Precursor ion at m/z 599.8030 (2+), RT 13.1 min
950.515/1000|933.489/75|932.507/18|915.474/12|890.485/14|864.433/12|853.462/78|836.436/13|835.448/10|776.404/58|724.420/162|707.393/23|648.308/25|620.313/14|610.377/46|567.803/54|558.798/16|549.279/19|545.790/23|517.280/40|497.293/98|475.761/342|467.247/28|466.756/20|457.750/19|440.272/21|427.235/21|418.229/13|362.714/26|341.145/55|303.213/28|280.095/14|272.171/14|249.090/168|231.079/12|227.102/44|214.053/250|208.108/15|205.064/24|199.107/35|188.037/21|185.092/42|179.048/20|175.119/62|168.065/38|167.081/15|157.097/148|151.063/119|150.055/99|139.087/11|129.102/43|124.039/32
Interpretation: TM(+15.99)PENLGHKR - near certain
Formula: C49H83N17O16S
Intensity explained: 71%
Backbone bonds with an ion: 9 of 9
Source protein: Oxysterol-binding protein 1 (OSBP, P22059)
Position in protein: 367-376
Organism: Homo sapiens
Residues whose order the peaks leave open: none
Explained peaks: 175.119 -> y1; 185.092 -> b2-CH4SO; 199.107 -> internal PE-CO; 227.102 -> internal PE; 231.079 -> b2-H2O; 249.090 -> b2; 303.213 -> y2; 341.145 -> internal PEN; 362.714 -> y6²⁺; 418.229 -> y7-H2O²⁺; 427.235 -> y7²⁺; 440.272 -> y3; 466.756 -> y8-H2O²⁺; 467.247 -> y8-NH3²⁺; 475.761 -> y8²⁺; 497.293 -> y4; 517.280 -> y9-CH4SO²⁺; 549.279 -> y9²⁺; 567.803 -> parent-CH4SO²⁺; 610.377 -> y5; 648.308 -> internal PENLGH; 707.393 -> y6-NH3; 724.420 -> y6; 835.448 -> y7-H2O; 836.436 -> y7-NH3; 853.462 -> y7; 932.507 -> y8-H2O; 933.489 -> y8-NH3; 950.515 -> y8

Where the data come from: Organism: Homo sapiens. Conditions of this sample: clinical group: histologically normal; time: fetal; material: gut; extract: basic reversed-phase peptide fractionation; method: basic reversed-phase fractionation, LTQ Orbitrap Elite; fraction: 19. The peptide ions were fragmented by HCD.